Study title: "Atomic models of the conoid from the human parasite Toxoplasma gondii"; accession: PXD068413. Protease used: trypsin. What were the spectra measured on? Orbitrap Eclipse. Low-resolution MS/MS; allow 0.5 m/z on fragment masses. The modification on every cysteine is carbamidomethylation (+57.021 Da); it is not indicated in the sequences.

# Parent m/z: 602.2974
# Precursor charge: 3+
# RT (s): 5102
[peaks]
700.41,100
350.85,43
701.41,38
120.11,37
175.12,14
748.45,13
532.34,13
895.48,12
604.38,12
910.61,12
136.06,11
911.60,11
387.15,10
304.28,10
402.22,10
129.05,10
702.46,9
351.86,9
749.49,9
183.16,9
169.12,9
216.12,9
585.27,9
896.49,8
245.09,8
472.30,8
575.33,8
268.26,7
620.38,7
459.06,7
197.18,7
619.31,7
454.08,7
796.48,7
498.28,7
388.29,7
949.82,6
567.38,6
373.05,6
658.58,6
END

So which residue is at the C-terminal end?
That is arginine (R).

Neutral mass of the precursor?
The m/z less the proton mass (1.00728), all multiplied by 3, is 1803.870 Da.

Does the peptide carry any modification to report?
No, there is none to report.

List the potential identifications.
VDEQFEFPLPAVEER
Estimated confidence: very high
Competing matches: nothing close

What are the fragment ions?
* 175.12 = y1
* 304.28 = y2
* 532.34 = y4
* 700.41 = y6
* 350.85 = y6²⁺
* 910.61 = y8
* 472.30 = b4
* 619.31 = b5
* 748.45 = b6
* 895.48 = b7
* 658.58 = y11-H2O²⁺
* 197.18 = b2-H2O
* 120.11 = imm. F
* 701.41 = y6+i
* 896.49 = b7+i

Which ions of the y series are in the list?
y1, y2, y4, y6 and y8.

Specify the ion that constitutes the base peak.
m/z 700.41 corresponds to y6, i.e. the last 6 residues (PAVEER), charge 1+.

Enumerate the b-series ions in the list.
b4, b5, b6 and b7.

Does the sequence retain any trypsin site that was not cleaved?
Zero.